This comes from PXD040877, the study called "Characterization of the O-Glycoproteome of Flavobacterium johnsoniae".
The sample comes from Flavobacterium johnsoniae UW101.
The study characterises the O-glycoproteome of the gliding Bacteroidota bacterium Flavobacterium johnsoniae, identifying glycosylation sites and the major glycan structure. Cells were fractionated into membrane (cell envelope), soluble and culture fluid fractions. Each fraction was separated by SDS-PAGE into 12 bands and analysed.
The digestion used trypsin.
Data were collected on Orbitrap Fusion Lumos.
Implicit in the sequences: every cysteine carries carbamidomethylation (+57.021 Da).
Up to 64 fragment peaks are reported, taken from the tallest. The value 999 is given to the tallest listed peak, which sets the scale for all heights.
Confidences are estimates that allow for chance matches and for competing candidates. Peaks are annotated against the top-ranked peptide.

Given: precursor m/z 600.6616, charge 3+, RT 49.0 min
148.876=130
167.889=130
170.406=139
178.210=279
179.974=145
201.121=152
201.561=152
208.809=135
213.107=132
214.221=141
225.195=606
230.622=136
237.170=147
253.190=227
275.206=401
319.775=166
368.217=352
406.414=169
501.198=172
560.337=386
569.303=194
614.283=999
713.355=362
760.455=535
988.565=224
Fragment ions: {"y2": 275.206, "y5": 560.337, "y7": 760.455, "y9": 988.565, "b2": 253.190, "b3": 368.217, "b5": 614.283, "b6": 713.355, "a2": 225.195, "internal IS": 201.121}
Possible identities:
1) (+26)-LLDMDVVDISIIGDKK (prob. 90%)
Mods: an acetaldehyde adduct on the N-terminus
Calculated monoisotopic mass: 1798.9750 Da
Mass error: -6.7 ppm
Intensity explained: 64%
Bonds covered: 8 of 15
Protein's organism: Flavobacterium johnsoniae
Measured neutral mass: 1798.963 Da
Order not shown by the fragments: L1-L2, M4-D5, D8-I9, S10-I11, I12-D14